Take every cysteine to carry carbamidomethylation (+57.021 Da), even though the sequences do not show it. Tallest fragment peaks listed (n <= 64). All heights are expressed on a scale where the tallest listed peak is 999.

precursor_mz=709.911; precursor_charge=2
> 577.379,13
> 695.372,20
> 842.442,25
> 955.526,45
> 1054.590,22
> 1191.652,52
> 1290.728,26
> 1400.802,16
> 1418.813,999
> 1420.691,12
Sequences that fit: {"KVHVIFNYK[hydroxyisobutyryl]GK": "80%", "KVHVIFNYKGK[hydroxyisobutyryl]": "5%"}
From protein: Calreticulin (Calr, P14211)
Location: 143-153
Organism: Mus musculus
Fragment matches for the leading candidate:
b5: 577.379
y5: 695.372
y6: 842.442
y7: 955.526
y8: 1054.590
y9: 1191.652
y10: 1290.728
precursor: 1418.813

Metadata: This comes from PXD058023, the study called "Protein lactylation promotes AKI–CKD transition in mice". Species: Mus musculus. Sample conditions: material: kidney. Digestion of the proteins employed trypsin. MS instrument: timsTOF Pro. Where isotope peaks gave a fragment's charge, it was converted to its singly charged m/z.